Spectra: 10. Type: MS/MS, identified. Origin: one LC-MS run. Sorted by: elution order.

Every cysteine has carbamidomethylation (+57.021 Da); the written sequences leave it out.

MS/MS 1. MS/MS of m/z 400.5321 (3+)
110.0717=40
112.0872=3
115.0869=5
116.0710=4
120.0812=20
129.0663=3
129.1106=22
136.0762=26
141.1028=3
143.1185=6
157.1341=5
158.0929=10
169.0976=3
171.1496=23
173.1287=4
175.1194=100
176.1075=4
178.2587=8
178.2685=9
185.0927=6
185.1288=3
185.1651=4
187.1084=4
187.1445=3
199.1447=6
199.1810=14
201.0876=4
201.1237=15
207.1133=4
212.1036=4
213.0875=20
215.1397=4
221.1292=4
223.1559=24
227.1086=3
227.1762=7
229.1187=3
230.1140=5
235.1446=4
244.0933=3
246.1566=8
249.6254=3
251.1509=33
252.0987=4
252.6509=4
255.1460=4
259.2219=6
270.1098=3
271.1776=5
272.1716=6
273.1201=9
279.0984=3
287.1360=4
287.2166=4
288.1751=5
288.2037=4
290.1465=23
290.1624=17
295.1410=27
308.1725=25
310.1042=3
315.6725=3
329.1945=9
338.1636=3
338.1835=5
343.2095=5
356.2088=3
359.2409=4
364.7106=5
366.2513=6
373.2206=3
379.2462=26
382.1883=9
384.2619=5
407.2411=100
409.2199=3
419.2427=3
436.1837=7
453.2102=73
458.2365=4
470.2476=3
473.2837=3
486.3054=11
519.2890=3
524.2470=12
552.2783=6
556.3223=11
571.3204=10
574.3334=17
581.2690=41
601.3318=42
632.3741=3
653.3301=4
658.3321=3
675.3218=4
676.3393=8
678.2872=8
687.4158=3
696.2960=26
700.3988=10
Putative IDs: {"HIGVPDGAYDR": "99%"}
Mass error: +1.2 ppm
Cleavages seen: 9 of 10
Organism: Rhizobium etli
Measured neutral mass: 1198.574 Da
Residues the ladder does not order: H1-I2
Fragment matches: imm(H) at 110.0717 | imm(R-NH3) at 112.0872 | int(GA) at 129.0663 | imm(Y) at 136.0762 | y1-NH3 at 158.0929 | y1 at 175.1194 | int(PD-CO) at 185.0927 | int(PD) at 213.0875 | a2 at 223.1559 | y3++ at 227.1086 | int(DGA) at 244.0933 | b2 at 251.1509 | b5++ at 252.6509 | int(PDG) at 270.1098 | y2-NH3 at 273.1201 | int(YD) at 279.0984 | y2 at 290.1465 | b3-H2O at 290.1624 | b3 at 308.1725 | a4 at 379.2462 | b4 at 407.2411 | y3-NH3 at 436.1837 | y3 at 453.2102 | y4 at 524.2470 | y5 at 581.2690 | b7-H2O at 658.3321 | b7 at 676.3393 | y6-H2O at 678.2872 | y6 at 696.2960

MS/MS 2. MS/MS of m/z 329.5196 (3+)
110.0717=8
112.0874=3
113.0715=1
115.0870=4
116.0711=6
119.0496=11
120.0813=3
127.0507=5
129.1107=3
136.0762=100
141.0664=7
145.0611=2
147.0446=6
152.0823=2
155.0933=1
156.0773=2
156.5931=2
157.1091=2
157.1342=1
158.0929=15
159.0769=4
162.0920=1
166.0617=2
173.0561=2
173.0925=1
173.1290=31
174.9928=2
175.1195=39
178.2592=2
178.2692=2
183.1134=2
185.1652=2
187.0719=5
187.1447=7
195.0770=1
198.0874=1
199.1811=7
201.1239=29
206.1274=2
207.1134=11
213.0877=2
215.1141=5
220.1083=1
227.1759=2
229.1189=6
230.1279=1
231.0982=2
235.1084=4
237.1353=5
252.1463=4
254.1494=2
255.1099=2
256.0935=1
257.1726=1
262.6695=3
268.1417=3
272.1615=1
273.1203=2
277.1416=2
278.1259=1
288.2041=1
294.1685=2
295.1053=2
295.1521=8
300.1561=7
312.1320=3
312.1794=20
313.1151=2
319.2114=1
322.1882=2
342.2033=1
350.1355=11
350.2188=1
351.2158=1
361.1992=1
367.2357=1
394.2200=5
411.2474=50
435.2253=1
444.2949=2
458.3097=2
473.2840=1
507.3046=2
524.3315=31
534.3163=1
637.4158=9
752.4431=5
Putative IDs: {"YADLIVHR": "99%"}
Mass error: +2.5 ppm
Cleavages seen: 6 of 7
Organism: Rhizobium etli
Measured neutral mass: 985.537 Da
Residues the ladder does not order: Y1-A2
Fragment matches: imm(H) at 110.0717 | imm(R-NH3) at 112.0874 | imm(Y) at 136.0762 | y2++ at 156.5931 | y1-H2O at 157.1091 | y1-NH3 at 158.0929 | int(AD-CO) at 159.0769 | y1 at 175.1195 | int(AD) at 187.0719 | int(LI-CO) at 199.1811 | int(DL-CO) at 201.1239 | y3++ at 206.1274 | a2 at 207.1134 | int(LI) at 227.1759 | int(DL) at 229.1189 | b2 at 235.1084 | int(VH) at 237.1353 | y4++ at 262.6695 | y2-H2O at 294.1685 | y2-NH3 at 295.1521 | int(ADL) at 300.1561 | y2 at 312.1794 | y5++ at 319.2114 | int(DLI) at 342.2033 | b3 at 350.1355 | int(IVH) at 350.2188 | y3-NH3 at 394.2200 | y3 at 411.2474 | y4-NH3 at 507.3046 | y4 at 524.3315 | y5 at 637.4158 | y6 at 752.4431

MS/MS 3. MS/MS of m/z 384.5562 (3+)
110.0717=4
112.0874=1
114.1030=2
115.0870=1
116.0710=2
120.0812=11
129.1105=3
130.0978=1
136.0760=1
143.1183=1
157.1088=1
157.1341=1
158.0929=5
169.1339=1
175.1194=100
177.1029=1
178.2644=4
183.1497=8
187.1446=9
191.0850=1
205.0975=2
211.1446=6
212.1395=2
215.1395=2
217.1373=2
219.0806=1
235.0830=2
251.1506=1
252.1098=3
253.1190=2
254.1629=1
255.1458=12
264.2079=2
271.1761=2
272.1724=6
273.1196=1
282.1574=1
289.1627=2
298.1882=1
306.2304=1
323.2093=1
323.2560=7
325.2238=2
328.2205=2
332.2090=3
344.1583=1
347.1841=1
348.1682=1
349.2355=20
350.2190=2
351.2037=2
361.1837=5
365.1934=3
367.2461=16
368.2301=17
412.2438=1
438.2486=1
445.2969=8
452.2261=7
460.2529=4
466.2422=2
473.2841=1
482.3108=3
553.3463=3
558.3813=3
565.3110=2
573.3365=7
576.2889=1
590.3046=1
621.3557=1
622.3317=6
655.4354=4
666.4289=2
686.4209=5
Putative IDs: {"TLNHLLVADR": "99%"}
Mass error: +0.8 ppm
Cleavages seen: 7 of 9
Organism: Rhizobium etli
Measured neutral mass: 1150.647 Da
Residues the ladder does not order: T1-L2, A8-D9
Fragment matches: imm(H) at 110.0717 | imm(R-NH3) at 112.0874 | y1-H2O at 157.1088 | y1-NH3 at 158.0929 | y1 at 175.1194 | a2 at 187.1446 | b2 at 215.1395 | int(HL) at 251.1506 | int(NH) at 252.1098 | y2-NH3 at 273.1196 | y3-NH3 at 344.1583 | y3 at 361.1837 | int(LNH) at 365.1934 | y7++ at 412.2438 | a4 at 438.2486 | y4 at 460.2529 | b4 at 466.2422 | y5 at 573.3365 | y6 at 686.4209
Likely also present: FGIYGGR, 2+, precursor 385.20. Ions: b2 at 205.0975 | y3 at 289.1627 | y4 at 452.2261 | y5 at 565.3110 | y6 at 622.3317

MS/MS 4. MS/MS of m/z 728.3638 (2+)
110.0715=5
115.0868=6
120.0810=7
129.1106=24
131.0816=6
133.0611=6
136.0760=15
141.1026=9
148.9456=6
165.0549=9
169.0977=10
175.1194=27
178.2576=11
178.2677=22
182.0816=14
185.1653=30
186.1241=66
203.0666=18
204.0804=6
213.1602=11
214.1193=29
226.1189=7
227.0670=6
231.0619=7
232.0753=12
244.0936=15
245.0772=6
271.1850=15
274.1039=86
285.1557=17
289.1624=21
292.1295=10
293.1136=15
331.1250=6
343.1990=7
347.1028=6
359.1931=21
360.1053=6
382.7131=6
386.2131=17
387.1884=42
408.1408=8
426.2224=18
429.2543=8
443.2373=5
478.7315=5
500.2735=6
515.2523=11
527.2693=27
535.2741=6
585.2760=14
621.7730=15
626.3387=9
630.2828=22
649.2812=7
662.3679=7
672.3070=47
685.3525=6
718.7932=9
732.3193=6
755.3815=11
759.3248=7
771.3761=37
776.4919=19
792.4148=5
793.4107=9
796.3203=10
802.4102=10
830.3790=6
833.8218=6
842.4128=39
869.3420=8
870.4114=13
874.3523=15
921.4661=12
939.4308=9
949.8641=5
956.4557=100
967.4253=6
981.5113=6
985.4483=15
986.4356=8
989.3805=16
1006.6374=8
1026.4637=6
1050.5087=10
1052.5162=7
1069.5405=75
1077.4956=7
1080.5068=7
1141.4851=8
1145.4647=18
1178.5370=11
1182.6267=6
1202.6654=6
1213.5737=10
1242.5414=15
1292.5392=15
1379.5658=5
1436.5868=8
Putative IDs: {"SDAIINAVSGTHDR": "99%"}
Mass error: +1.2 ppm
Cleavages seen: 9 of 13
Organism: Rhizobium etli
Measured neutral mass: 1454.713 Da
Residues the ladder does not order: S1-D2, G10-D13
Fragment matches: imm(H) at 110.0715 | y1 at 175.1194 | b2 at 203.0666 | b3 at 274.1039 | int(NAV) at 285.1557 | a4 at 359.1931 | b4 at 387.1884 | y9++ at 478.7315 | b5 at 500.2735 | y10++ at 535.2741 | y5 at 585.2760 | y6 at 672.3070 | b7 at 685.3525 | y7 at 771.3761 | y8 at 842.4128 | y9-NH3 at 939.4308 | y9 at 956.4557 | y10-NH3 at 1052.5162 | y10 at 1069.5405 | y11 at 1182.6267

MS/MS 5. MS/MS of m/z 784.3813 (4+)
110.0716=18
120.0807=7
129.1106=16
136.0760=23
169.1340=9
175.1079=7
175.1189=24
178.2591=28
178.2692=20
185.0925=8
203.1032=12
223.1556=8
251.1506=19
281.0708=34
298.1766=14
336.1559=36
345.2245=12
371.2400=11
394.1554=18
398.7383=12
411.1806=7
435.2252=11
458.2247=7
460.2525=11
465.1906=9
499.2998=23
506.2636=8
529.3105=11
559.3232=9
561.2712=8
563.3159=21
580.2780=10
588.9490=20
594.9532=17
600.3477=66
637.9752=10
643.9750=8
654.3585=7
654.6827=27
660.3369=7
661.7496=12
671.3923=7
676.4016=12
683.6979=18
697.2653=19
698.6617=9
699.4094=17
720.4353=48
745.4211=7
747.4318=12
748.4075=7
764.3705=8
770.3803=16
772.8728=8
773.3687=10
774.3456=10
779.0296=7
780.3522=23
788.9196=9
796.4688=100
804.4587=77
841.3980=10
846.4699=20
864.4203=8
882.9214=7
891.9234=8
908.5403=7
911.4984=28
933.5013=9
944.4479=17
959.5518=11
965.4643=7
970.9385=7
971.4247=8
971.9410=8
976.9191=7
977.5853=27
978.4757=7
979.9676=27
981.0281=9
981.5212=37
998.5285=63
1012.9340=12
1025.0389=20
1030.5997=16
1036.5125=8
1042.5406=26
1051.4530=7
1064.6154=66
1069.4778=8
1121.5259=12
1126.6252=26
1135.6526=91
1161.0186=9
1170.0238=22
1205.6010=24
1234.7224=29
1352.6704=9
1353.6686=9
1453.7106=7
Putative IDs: {"TTLAHSVRPDDSTYHTFYMDPVTGAPVR": "90%"}
Mass error: +1.1 ppm
Cleavages seen: 13 of 27
Organism: Rhizobium etli
Measured neutral mass: 3133.496 Da
Residues the ladder does not order: L3-Y14, G24-A25, P26-V27
Fragment matches: imm(H) at 110.0716 | imm(F) at 120.0807 | imm(Y) at 136.0760 | a2 at 175.1079 | y1 at 175.1189 | b2-H2O at 185.0925 | b2 at 203.1032 | b3-H2O at 298.1766 | y3 at 371.2400 | y8++ at 398.7383 | y5 at 499.2998 | b15+++ at 561.2712 | b16+++ at 594.9532 | y6 at 600.3477 | b17+++ at 643.9750 | y7 at 699.4094 | b14++ at 772.8728 | b14++ iso1 at 773.3687 | b20+++ at 780.3522 | y8 at 796.4688 | b15++ at 841.3980 | b16-H2O++ at 882.9214 | b16++ at 891.9234 | y9 at 911.4984 | b17++ at 965.4643 | y10 at 1042.5406 | b20-H2O++ at 1161.0186 | b20++ at 1170.0238 | y11 at 1205.6010 | y12 at 1352.6704 | y12 iso1 at 1353.6686 | y13 at 1453.7106

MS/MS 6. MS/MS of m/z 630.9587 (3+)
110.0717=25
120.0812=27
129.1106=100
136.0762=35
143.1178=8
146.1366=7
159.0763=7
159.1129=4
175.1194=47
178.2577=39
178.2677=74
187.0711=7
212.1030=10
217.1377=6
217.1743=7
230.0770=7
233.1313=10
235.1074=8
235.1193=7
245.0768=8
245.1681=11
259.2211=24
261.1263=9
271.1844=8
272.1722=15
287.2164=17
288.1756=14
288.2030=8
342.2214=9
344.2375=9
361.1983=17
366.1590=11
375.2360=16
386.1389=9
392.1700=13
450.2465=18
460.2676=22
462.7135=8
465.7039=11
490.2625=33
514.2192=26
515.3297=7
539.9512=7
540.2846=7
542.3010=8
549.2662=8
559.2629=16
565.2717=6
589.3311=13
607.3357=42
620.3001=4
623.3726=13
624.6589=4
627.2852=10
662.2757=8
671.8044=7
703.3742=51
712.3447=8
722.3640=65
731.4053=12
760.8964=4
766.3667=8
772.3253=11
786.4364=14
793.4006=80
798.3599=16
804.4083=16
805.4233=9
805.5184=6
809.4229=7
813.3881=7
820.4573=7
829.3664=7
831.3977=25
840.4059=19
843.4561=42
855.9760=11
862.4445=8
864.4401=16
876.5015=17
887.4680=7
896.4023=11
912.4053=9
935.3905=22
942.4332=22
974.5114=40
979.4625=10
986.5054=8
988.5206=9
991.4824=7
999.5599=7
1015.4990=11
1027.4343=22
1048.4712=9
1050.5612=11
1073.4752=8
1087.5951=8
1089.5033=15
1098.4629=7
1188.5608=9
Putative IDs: {"MPHPYTANDAADFVWR": "99%"}
Mass error: +1.3 ppm
Cleavages seen: 10 of 15
Organism: Rhizobium etli
Measured neutral mass: 1889.854 Da
Residues the ladder does not order: M1-H3, P4-A7
Fragment matches: imm(H) at 110.0717 | imm(F) at 120.0812 | imm(Y) at 136.0762 | y1 at 175.1194 | y2 at 361.1983 | b3 at 366.1590 | y3 at 460.2676 | b9++ at 514.2192 | y4 at 607.3357 | int(PYTAND) at 662.2757 | y5 at 722.3640 | y6 at 793.4006 | b7 at 798.3599 | y7 at 864.4401 | b8 at 912.4053 | y8 at 979.4625 | b9 at 1027.4343 | b10 at 1098.4629

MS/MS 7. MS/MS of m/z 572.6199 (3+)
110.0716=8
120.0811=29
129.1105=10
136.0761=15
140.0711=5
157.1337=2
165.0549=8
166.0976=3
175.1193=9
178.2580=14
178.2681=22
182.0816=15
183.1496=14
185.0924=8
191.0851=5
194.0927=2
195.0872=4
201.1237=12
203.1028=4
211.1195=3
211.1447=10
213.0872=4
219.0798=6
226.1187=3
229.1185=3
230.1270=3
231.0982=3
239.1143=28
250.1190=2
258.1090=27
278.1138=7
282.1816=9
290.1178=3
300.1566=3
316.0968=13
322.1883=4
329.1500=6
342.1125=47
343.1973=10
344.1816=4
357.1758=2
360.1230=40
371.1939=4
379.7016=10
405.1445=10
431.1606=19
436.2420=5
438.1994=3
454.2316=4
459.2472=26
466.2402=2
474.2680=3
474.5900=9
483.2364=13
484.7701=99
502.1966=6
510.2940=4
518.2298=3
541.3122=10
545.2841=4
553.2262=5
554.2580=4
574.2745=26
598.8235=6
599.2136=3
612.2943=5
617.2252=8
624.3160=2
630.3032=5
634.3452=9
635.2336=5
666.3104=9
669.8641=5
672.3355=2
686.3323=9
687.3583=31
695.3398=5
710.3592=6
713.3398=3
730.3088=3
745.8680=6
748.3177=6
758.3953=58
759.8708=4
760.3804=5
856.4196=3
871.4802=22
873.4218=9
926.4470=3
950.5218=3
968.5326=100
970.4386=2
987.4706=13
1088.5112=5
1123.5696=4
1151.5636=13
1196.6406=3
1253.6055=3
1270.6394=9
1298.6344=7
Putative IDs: {"ETM[Oxidation]AADIPLAIDHFR": "99%"}
Mass error: +1.8 ppm
Cleavages seen: 13 of 14
Organism: Rhizobium etli
Measured neutral mass: 1714.838 Da
Residues the ladder does not order: E1-T2
Fragment matches: imm(H) at 110.0716 | imm(F) at 120.0811 | y1 at 175.1193 | int(IP-CO) at 183.1496 | int(M[Oxidation]A-CO) at 191.0851 | int(DI-CO) at 201.1237 | a2 at 203.1028 | int(IP) at 211.1447 | b2-H2O at 213.0872 | int(M[Oxidation]A) at 219.0798 | int(DI) at 229.1185 | y3++ at 230.1270 | b2 at 231.0982 | int(AAD) at 258.1090 | int(PLA) at 282.1816 | int(M[Oxidation]AA) at 290.1178 | int(ADI) at 300.1566 | y2 at 322.1883 | y5++ at 344.1816 | b3-H2O at 360.1230 | int(AADI) at 371.1939 | y6++ at 379.7016 | int(M[Oxidation]AAD) at 405.1445 | b4-H2O at 431.1606 | y7++ at 436.2420 | y3 at 459.2472 | y8++ at 484.7701 | b5-H2O at 502.1966 | int(PLAID) at 510.2940 | y9++ at 541.3122 | y4 at 574.2745 | y10++ at 598.8235 | b6-H2O at 617.2252 | y11++ at 634.3452 | b6 at 635.2336 | y12++ at 669.8641 | y5 at 687.3583 | b7-H2O at 730.3088 | b7 at 748.3177 | y6 at 758.3953 | y7 at 871.4802 | y8-H2O at 950.5218 | y8 at 968.5326 | y10 at 1196.6406

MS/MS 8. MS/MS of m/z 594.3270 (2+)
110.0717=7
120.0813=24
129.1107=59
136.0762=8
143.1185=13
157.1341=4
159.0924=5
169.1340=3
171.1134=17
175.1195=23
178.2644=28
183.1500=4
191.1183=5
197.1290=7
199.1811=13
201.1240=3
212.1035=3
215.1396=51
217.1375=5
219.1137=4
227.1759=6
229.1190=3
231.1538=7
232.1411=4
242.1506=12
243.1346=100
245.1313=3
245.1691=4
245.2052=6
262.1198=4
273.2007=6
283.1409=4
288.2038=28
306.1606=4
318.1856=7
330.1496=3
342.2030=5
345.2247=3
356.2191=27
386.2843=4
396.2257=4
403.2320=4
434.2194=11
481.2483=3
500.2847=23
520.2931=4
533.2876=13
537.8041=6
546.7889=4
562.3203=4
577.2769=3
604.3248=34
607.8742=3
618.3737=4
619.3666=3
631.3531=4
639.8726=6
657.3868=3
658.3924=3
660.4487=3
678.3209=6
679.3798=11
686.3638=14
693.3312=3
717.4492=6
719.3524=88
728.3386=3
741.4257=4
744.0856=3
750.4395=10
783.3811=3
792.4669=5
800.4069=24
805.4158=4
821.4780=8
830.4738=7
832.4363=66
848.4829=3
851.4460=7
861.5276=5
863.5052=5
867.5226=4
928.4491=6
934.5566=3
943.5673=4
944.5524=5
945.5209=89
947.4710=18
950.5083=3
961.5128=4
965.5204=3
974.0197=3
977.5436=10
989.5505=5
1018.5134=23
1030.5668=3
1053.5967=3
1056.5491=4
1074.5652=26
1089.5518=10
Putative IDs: {"IELLDAVQMR": "99%"}
Mass error: +1.2 ppm
Cleavages seen: 9 of 9
Organism: Rhizobium etli
Measured neutral mass: 1186.639 Da
Residues the ladder does not order: none
Fragment matches: int(AV-CO) at 143.1185 | int(AV) at 171.1134 | y1 at 175.1195 | int(LL-CO) at 199.1811 | int(LD-CO) at 201.1240 | a2 at 215.1396 | int(LL) at 227.1759 | int(LD) at 229.1190 | b2 at 243.1346 | y2 at 306.1606 | int(LLD) at 342.2030 | b3 at 356.2191 | y3 at 434.2194 | y4 at 533.2876 | y5 at 604.3248 | y6 at 719.3524 | y7 at 832.4363 | y8 at 945.5209 | y9-H2O at 1056.5491 | y9 at 1074.5652

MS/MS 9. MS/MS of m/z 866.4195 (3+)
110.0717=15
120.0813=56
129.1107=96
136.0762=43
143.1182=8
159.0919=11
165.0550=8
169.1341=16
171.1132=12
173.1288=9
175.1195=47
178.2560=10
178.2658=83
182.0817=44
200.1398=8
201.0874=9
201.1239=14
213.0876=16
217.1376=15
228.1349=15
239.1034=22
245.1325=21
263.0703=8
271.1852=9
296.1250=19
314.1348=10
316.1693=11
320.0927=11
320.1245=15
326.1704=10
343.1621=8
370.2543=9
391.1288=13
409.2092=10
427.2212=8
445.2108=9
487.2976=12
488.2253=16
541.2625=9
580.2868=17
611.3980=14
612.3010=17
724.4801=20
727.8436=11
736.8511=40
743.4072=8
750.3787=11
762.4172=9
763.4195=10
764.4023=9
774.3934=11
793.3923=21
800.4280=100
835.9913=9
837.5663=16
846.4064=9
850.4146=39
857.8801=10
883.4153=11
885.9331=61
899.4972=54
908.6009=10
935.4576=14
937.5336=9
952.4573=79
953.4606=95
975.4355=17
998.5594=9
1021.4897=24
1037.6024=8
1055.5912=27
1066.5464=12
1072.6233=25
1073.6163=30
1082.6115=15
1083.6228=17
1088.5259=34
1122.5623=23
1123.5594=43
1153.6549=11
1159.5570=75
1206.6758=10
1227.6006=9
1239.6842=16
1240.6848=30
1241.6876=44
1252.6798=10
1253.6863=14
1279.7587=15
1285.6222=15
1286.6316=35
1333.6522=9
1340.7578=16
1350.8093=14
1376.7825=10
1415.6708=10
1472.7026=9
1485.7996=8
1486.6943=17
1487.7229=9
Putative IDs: {"TVWHAGGHEIAPSEINAVGDFLGGY": "99%"}
Mass error: +0.8 ppm
Cleavages seen: 14 of 24
Organism: Rhizobium etli
Measured neutral mass: 2596.237 Da
Residues the ladder does not order: T1-V2, W3-H8, P12-E14, V18-D20
Fragment matches: imm(H) at 110.0717 | imm(F) at 120.0813 | imm(Y) at 136.0762 | imm(W) at 159.0919 | a2 at 173.1288 | y1 at 182.0817 | b2 at 201.1239 | int(AVG) at 228.1349 | y2 at 239.1034 | y3 at 296.1250 | int(PSE) at 314.1348 | int(GDF) at 320.1245 | int(AVGD) at 343.1621 | y4 at 409.2092 | int(PSEI) at 427.2212 | b9++ at 488.2253 | int(PSEIN) at 541.2625 | b11++ at 580.2868 | int(PSEINA) at 612.3010 | b14-H2O++ at 727.8436 | b14++ at 736.8511 | b15++ at 793.3923 | b8 at 846.4064 | b16++ at 850.4146 | b17++ at 885.9331 | b20++ at 1021.4897 | b10 at 1088.5259 | b11 at 1159.5570 | b14 at 1472.7026
Likely also present: LMAEYGLPVSFEMSR, 2+, precursor 865.42. Ions: y1 at 175.1195 | b2 at 245.1325 | b3 at 316.1693 | b4 at 445.2108 | y8 at 952.4573 | y10 at 1122.5623 | y11 at 1285.6222

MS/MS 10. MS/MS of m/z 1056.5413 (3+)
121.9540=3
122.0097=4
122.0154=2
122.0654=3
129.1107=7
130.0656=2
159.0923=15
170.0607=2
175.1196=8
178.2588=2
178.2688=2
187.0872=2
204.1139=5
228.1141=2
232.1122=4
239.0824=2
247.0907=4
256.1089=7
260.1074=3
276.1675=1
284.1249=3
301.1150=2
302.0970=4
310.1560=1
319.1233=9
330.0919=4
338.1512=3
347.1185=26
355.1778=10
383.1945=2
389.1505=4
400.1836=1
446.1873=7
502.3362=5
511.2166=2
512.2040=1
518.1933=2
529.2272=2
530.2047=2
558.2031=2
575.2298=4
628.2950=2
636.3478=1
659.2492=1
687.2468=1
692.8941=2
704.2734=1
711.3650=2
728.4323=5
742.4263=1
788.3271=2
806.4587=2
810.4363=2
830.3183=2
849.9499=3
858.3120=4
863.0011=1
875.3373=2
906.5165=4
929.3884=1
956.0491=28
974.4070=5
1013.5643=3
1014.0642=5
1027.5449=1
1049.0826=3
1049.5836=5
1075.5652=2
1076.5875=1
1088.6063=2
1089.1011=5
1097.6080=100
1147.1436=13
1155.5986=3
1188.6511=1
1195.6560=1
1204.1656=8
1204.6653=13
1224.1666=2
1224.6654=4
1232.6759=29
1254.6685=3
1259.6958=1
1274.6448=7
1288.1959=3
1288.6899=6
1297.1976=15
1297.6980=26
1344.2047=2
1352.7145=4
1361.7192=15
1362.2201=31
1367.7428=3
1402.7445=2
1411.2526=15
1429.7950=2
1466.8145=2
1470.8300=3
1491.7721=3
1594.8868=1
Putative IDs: {"WCVEEGNVPADVSLQVLVQCRPELITR": "99%"}
Mass error: +3.7 ppm
Cleavages seen: 20 of 26
Organism: Rhizobium etli
Measured neutral mass: 3166.602 Da
Residues the ladder does not order: W1-C2, V18-R21, P22-E23
Fragment matches: imm(W) at 159.0923 | y1 at 175.1196 | int(CV-CO) at 232.1122 | int(CV) at 260.1074 | y2 at 276.1675 | int(PAD) at 284.1249 | int(EGN) at 301.1150 | a2 at 319.1233 | b2 at 347.1185 | int(VPAD) at 383.1945 | int(CVE) at 389.1505 | int(EGNV) at 400.1836 | b3 at 446.1873 | y4 at 502.3362 | int(CVEE) at 518.1933 | b4 at 575.2298 | y10++ at 636.3478 | y11++ at 692.8941 | b5 at 704.2734 | y6 at 728.4323 | y12++ at 742.4263 | y13++ at 806.4587 | b7-NH3 at 858.3120 | y14++ at 863.0011 | b7 at 875.3373 | y15++ at 906.5165 | y16++ at 956.0491 | b8 at 974.4070 | y17++ at 1013.5643 | y17++ iso1 at 1014.0642 | y8-NH3 at 1027.5449 | y18++ at 1049.0826 | y18++ iso1 at 1049.5836 | y19-H2O++ at 1088.6063 | y19-NH3++ at 1089.1011 | y19++ at 1097.6080 | y20++ at 1147.1436 | y9-NH3 at 1155.5986 | y21-NH3++ at 1195.6560 | y21++ at 1204.1656 | y21++ iso1 at 1204.6653 | y22-NH3++ at 1224.1666 | y22-NH3++ iso1 at 1224.6654 | y22++ at 1232.6759 | y10-NH3 at 1254.6685 | y23-H2O++ at 1288.1959 | y23-NH3++ at 1288.6899 | y23++ at 1297.1976 | y23++ iso1 at 1297.6980 | y24-H2O++ at 1352.7145 | y24++ at 1361.7192 | y24++ iso1 at 1362.2201 | y11-NH3 at 1367.7428 | y25-NH3++ at 1402.7445 | y25++ at 1411.2526 | y12-NH3 at 1466.8145 | y13-NH3 at 1594.8868

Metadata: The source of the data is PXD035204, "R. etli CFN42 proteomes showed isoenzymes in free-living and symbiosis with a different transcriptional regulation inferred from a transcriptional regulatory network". The biological source of the sample is Rhizobium etli CFN 42. Sample conditions: strain: CFN42; material: free-living cells; setting: free-living culture; time: 6 h growth; medium: minimal medium with ammonium chloride and succinate. The enzyme used for digestion was trypsin. Instrument = LTQ; fragmentation = HCD.